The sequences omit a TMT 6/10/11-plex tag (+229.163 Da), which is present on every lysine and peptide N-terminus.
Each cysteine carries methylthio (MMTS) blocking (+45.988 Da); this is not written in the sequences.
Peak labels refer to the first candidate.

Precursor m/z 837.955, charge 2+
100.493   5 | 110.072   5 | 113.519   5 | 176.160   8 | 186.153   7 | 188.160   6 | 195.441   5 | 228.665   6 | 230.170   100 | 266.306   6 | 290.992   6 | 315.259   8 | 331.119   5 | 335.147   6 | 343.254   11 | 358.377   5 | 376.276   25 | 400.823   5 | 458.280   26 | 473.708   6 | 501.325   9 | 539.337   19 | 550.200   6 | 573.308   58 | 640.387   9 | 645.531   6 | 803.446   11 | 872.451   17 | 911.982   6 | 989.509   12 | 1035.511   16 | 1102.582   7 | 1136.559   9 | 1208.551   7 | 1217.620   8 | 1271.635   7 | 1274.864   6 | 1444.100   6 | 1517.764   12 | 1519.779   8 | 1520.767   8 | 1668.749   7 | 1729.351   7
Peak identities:
376.28: y1 +K
539.34: y2 +Y
640.39: y3 +T
803.45: y4 +Y
989.51: y6 +GE
1102.58: y7 +I
1217.62: y8 +D
343.25: b1 +L
458.28: b2 +D
573.31: b3 +D
872.45: b6 +IGE
1035.51: b7 +Y
1136.56: b8 +T
315.26: a1
230.17: intact tag
Best hit: LDDIGEYTYK 99%
Modified residues: only the fixed ones; Theoretical neutral mass: 1673.8918 Da; Intensity explained: 65%; Species: Oryctolagus cuniculus; Neutral mass: 1673.895 Da; Order taken from the database: G5-E6

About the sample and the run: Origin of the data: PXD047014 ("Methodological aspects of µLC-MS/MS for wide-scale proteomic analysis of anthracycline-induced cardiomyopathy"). The biological source of the sample is Oryctolagus cuniculus. The sample: strain: New Zealand White; material: left ventricular myocardium; tmt channels: daunorubicin-treated and saline control, 3 animals each. The protein sample was treated with trypsin for digestion. How were the spectra acquired? On Q Exactive, using HCD.